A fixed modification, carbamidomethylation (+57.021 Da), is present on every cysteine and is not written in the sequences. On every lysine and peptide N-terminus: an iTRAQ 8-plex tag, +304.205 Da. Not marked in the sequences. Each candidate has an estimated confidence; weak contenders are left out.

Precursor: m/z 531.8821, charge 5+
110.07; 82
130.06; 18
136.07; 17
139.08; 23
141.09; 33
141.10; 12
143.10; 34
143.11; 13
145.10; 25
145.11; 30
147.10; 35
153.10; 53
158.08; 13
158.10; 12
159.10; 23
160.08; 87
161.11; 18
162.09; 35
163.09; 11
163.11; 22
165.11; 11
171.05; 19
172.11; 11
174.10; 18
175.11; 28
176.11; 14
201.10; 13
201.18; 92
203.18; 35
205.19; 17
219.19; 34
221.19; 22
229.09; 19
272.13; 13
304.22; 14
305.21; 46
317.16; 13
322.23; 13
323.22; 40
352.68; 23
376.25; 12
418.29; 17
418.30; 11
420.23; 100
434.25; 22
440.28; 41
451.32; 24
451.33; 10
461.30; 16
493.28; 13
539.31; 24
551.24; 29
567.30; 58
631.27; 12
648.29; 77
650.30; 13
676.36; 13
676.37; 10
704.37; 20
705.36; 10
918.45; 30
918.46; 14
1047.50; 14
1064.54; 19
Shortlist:
- DFHVDEQTTVKVPMMNR, probability 90%
Modifications: only the fixed ones
Precursor error: -1.1 ppm
Cleavages seen: 7 of 16
From protein: Alpha-1-antiproteinase (SERPINA1, P34955)
Location: 229-245
Species: Bos taurus
Order not fixed by the main ion series: V4-D5, Q7-V12, M14-R17
Ions assigned:
110.07; 82 immonium H
130.06; 18 none
136.07; 17 none
139.08; 23 none
141.09; 33 none
141.10; 12 none
143.10; 34 none
143.11; 13 none
145.10; 25 none
145.11; 30 none
147.10; 35 none
153.10; 53 none
158.08; 13 none
158.10; 12 none
159.10; 23 none
160.08; 87 none
161.11; 18 none
162.09; 35 none
163.09; 11 none
163.11; 22 none
165.11; 11 none
171.05; 19 none
172.11; 11 none
174.10; 18 none
175.11; 28 none
176.11; 14 none
201.10; 13 none
201.18; 92 none
203.18; 35 none
205.19; 17 none
219.19; 34 none
221.19; 22 none
229.09; 19 none
272.13; 13 y2-NH3
304.22; 14 none
305.21; 46 none
317.16; 13 none
322.23; 13 none
323.22; 40 none
352.68; 23 b3 2+
376.25; 12 none
418.29; 17 none
418.30; 11 none
420.23; 100 b1
434.25; 22 none
440.28; 41 none
451.32; 24 none
451.33; 10 none
461.30; 16 none
493.28; 13 none
539.31; 24 a2
551.24; 29 y4
567.30; 58 b2
631.27; 12 y5-NH3
648.29; 77 y5
650.30; 13 none
676.36; 13 none
676.37; 10 a3
704.37; 20 b3
705.36; 10 none
918.45; 30 none
918.46; 14 b5
1047.50; 14 b6
1064.54; 19 none

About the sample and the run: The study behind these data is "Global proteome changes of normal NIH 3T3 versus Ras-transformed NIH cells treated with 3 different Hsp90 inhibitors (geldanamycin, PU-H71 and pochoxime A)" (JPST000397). The sample was prepared from Mus musculus. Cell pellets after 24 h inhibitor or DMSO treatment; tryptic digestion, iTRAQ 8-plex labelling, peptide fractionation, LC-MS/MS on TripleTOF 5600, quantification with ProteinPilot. Sample details: material: cultured fibroblast cells; time: 24 h treatment; medium: DMEM with 10% fetal bovine serum; mixed in run: normal NIH-3T3 and Ras-transformed NIH-3T3 cells treated with vehicle (DMSO), geldanamycin, PU-H71 or pochoxime A. The digesting enzyme was trypsin. Data were collected on TripleTOF 5600.